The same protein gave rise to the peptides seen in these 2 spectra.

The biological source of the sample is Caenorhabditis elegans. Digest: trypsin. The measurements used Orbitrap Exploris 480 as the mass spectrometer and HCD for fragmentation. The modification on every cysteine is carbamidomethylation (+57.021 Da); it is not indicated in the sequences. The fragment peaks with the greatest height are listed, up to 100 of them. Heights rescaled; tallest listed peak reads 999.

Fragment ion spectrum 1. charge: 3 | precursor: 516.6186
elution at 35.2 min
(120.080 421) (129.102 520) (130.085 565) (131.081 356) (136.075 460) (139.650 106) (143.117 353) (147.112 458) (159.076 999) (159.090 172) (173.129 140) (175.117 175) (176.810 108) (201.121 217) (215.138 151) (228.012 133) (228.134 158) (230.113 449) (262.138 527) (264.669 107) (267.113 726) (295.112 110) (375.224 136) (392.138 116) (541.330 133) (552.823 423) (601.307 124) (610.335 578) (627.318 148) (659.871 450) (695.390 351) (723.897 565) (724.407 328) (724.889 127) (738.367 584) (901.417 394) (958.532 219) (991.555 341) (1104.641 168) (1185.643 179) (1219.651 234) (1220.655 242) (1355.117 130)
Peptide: TGAVDLTYRPVIDK
How sure: confident
Assignments: y1-H2O 129.102, y1-NH3 130.085, a2 131.081, imm. Y 136.075, y1 147.112, b2 159.076, int(LT) 215.138, int(GAV) 228.134, b3 230.113, y2 262.138, y3 375.224, y9^2 552.823, y10^2 610.335, y11^2 659.871, y12^2 695.390, y13^2 723.897, y8 991.555, y9 1104.641, y10 1219.651, y10 M+1 1220.655

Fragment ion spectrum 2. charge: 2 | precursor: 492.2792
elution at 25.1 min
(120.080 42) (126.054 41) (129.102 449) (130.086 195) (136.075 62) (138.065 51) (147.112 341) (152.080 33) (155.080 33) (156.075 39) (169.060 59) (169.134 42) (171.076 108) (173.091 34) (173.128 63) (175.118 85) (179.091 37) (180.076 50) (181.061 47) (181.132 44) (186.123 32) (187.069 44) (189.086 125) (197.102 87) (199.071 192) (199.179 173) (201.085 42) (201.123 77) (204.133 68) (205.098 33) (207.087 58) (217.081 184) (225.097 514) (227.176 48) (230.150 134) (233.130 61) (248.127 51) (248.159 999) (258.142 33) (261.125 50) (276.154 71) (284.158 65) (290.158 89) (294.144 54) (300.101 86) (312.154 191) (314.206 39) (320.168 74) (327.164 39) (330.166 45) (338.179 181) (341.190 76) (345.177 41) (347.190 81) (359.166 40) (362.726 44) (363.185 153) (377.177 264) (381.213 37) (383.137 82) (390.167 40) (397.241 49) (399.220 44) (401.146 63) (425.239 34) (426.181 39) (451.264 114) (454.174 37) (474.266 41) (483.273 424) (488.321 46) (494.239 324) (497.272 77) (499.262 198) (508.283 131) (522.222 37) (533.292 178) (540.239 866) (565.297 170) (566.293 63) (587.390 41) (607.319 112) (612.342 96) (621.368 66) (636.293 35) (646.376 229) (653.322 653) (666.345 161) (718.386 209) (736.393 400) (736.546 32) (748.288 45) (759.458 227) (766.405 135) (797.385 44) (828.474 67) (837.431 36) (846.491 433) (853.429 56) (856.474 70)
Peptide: HSIIGIDTK
How sure: confident
Assignments: y1-H2O 129.102, y1-NH3 130.086, y1 147.112, int(SI-CO) 173.128, int(DT-CO) 189.086, a2 197.102, int(DT-H2O) 199.071, int(II-CO) 199.179, int(SI) 201.123, b2-H2O 207.087, int(DT) 217.081, b2 225.097, int(II) 227.176, y2-H2O 230.150, y2 248.159, y5-H2O^2 258.142, int(IDT-H2O) 312.154, int(SII) 314.206, b3-H2O 320.168, int(IDT) 330.166, b3 338.179, y3-H2O 345.177, y3 363.185, int(IGID) 399.220, b4 451.264, precursor-H2O^2 483.273, b5 508.283, y5 533.292, b6 621.368, y6 646.376, b7-H2O 718.386, b7 736.393, y7 759.458, y8-H2O 828.474, y8 846.491

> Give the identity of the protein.
Succinate dehydrogenase [ubiquinone] flavoprotein subunit, mitochondrial (sdha-2, O44954).

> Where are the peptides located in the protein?
HSIIGIDTK (601-609), TGAVDLTYRPVIDK (610-623).

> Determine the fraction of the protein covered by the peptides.
covered=23; length=640 residues; coverage=4%